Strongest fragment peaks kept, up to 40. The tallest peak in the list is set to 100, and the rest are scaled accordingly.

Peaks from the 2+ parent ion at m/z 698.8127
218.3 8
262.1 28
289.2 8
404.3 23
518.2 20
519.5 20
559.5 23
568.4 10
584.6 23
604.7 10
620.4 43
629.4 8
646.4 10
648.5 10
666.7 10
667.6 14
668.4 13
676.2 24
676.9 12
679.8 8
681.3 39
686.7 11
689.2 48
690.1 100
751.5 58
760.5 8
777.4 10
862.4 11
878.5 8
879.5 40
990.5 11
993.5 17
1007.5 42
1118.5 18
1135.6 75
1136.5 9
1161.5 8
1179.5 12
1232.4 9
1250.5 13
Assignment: TC(cam)QQQMTDSVAK (99%)
Modifications: carbamidomethylation on C2
Precursor mass error: -1.0 ppm
Source protein: Poly(3-hydroxyalkanoate) polymerase subunit PhaE (pRL100104, Q1M842)
Protein positions: 173-184
Order not fixed by the main ion series: S9-V10
Explained peaks:
| m/z | ion |
|---|---|
| 218.3 | y2 |
| 262.1 | b2 |
| 404.3 | y4 |
| 518.2 | b4 |
| 559.5 | y10-H2O^2 |
| 568.4 | y10^2 |
| 620.4 | y6 |
| 629.4 | b5-NH3 |
| 646.4 | b5 |
| 648.5 | y11^2 |
| 690.1 | p-H2O^2 |
| 751.5 | y7 |
| 777.4 | b6 |
| 862.4 | y8-NH3 |
| 878.5 | b7 |
| 879.5 | y8 |
| 990.5 | y9-NH3 |
| 993.5 | b8 |
| 1007.5 | y9 |
| 1118.5 | y10-NH3 |
| 1135.6 | y10 |
| 1136.5 | y10+i |
| 1161.5 | b10-H2O |
| 1179.5 | b10 |
| 1250.5 | b11 |

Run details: Derived from Rhizobium johnstonii 3841. Experimental condition: strain: 3841; material: bacterial cells (nodule bacteroids mixed with free-living cells); mix: unlabelled pea nodule bacteroids vs 15N-labelled free-living cells (AMS with succinate). The proteins underwent trypsin digestion. The peptide ions were fragmented by CID; the mass spectrometer was LTQ Orbitrap. Fragment masses are of low resolution, good to about 0.5 m/z.